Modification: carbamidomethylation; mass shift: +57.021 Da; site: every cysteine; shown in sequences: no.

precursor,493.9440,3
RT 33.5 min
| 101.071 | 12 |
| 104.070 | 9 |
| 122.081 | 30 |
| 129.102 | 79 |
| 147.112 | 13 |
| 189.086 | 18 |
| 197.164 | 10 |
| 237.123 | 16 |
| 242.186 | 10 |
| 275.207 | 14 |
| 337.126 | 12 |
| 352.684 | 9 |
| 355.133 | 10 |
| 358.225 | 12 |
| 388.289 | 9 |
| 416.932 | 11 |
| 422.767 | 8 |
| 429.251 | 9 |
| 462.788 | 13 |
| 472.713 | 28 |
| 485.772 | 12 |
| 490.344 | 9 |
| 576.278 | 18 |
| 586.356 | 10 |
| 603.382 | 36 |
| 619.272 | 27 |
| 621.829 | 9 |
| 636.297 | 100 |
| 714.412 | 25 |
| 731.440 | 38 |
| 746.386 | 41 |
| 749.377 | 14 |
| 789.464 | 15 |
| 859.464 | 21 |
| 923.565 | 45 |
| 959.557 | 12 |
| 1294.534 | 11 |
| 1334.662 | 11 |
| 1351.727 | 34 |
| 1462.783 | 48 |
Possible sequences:
1. KTYQDIQNTIKK (prob. 0.99)
Modifications: none
Error: +0.6 ppm
Bonds covered: 8 of 11
Protein match: DNA-directed RNA polymerase II subunit RPB1 (POLR2A, P24928)
Organism: Homo sapiens
Neutral mass: 1478.810 Da
Order taken from the database: T2-Q4, N8-T9
Assignments: 147.11 [y1], 275.21 [y2], 388.29 [y3], 603.38 [y5], 731.44 [y6], 422.77 [y7^2+], 959.56 [y8], 1351.73 [y11], 636.30 [b5], 749.38 [b6], 129.10 [y1-18], 586.36 [y5-17], 714.41 [y6-17], 619.27 [b5-17], 101.07 [Imm-Q]

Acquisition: The sample derives from Homo sapiens. Sample conditions: strain: Jurkat; material: cells; health: T-cell acute lymphoblastic leukemia; treatment: lysis with sodium deoxycholate; dose: 0.25% (w/v); extract: HLA class I immunoprecipitation (W6/32); fraction: pooled even fractions. These are peptides measured without any protease digest. Spectra were acquired on Orbitrap Fusion Lumos.